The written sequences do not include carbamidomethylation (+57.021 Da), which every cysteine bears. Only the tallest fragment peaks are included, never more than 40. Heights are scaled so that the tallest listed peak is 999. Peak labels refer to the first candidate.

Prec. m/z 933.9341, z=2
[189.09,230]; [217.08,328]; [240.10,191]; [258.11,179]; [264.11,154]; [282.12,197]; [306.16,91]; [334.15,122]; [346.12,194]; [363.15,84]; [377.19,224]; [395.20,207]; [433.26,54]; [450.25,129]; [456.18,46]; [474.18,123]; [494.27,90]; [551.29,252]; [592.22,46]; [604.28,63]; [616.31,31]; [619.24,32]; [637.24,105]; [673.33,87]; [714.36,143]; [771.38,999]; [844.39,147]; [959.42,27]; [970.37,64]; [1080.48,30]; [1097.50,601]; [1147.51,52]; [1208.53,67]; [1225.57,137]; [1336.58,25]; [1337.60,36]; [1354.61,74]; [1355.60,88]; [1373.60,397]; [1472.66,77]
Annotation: 616.31: y5, 673.33: y6, 844.39: y8, 959.42: y9, 1147.51: y11, 1373.60: y13, 1472.66: y14, 282.12: b2, 395.20: b3, 494.27: b4, 1080.48: b10, 1355.60: y13-H2O, 264.11: b2-H2O, 377.19: b3-H2O
Interpretation: (+43.01)-HTIVPESTDGNGPDWAK
Posterior probability: 0.85
Other candidates: none
Intensity explained: 29%
Bond coverage: 9 of 16
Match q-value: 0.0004
Measured neutral mass: 1865.854 Da
Residues whose order the peaks leave open: H1-T2, P5-E6, S7-T8, P13-K17

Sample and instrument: Sample source (organism): Salmo salar. The sample: material: blood plasma. The peptides come from proteins digested with trypsin. Recorded on Q Exactive.